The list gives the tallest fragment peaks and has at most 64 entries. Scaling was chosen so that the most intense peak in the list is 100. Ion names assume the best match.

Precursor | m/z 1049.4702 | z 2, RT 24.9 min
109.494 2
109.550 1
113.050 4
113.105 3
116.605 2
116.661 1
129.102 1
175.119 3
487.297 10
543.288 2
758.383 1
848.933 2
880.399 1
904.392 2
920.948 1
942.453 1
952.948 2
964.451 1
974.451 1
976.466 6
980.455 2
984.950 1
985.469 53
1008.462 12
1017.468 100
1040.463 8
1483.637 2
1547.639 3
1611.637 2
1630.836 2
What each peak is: 175.119 [y1] | 487.297 [y4] | 880.399 [y7] | 984.950 [y16 2+] | 1611.637 [b13] | 952.948 [y16-CH4SO 2+] | 1547.639 [b13-CH4SO] | 1017.468 [parent-CH4SO 2+] | 1040.463 [parent-H2O 2+]
Best match: EREM[Oxidation]VATQQEM[Oxidation]MDAQLR 45%; or EREM[Oxidation]VATQQEMM[Oxidation]DAQLR 40%; or another sequence or form 15%
Same sequence; the site is what is uncertain.
Source protein: NADH dehydrogenase [ubiquinone] 1 beta subcomplex subunit 7 (NDUFB7, P17568)
Taxon: Homo sapiens
Precursor neutral mass: 2096.926 Da

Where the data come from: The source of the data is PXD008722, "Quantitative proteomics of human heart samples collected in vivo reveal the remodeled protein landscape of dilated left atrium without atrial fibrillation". In terms of species, the sample is from Homo sapiens. Conditions of this sample: material: right atrium biopsy; clinical group: mitral valve regurgitation; fraction: 11. Enzyme: trypsin. Instrument: Q Exactive, HCD.